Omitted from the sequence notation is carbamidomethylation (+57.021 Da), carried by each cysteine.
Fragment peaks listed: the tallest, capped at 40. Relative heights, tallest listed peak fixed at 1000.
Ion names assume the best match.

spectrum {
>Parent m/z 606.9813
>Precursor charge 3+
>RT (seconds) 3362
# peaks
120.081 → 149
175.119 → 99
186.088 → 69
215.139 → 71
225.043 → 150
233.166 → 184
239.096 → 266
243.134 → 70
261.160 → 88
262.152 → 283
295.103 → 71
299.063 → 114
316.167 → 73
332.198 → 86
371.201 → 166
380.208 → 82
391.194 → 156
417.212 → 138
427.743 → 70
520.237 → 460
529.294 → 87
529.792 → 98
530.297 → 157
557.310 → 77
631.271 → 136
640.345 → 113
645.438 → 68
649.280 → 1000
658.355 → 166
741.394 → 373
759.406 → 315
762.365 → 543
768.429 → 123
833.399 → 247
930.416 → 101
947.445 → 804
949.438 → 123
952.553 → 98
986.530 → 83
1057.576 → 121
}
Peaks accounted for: 175.12 -> y1 +R; 262.15 -> y2 +S; 391.19 -> y3 +E; 520.24 -> y4 +E; 649.28 -> y5 +E; 762.37 -> y6 +L; 833.40 -> y7 +A; 947.45 -> y8 +N; 417.21 -> b4; 530.30 -> b5 +L; 658.36 -> b6 +Q; 759.41 -> b7 +T; 986.53 -> b9 +IN; 1057.58 -> b10 +A; 631.27 -> y5-18; 930.42 -> y8-17; 640.35 -> b6-18; 741.39 -> b7-18; 186.09 -> NA internal; 215.14 -> TI internal; 243.13 -> LE internal; 316.17 -> PFA internal; 332.20 -> FAL internal; 557.31 -> PFALQ internal; 120.08 -> imm(F)
Call: TPFALQTINALEEESR
How sure: 98%
Modified residues: none; Bond coverage: 12 of 15; Source protein: TIR domain-containing adapter molecule 2 (TICAM2, Q86XR7); Residues: 185-200; Taxon: Homo sapiens; Observed mass: 1817.922 Da; Residues the ladder does not order: T1-A4

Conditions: The sample derives from Homo sapiens. The enzyme used for digestion was trypsin. Peptide fragmentation: HCD.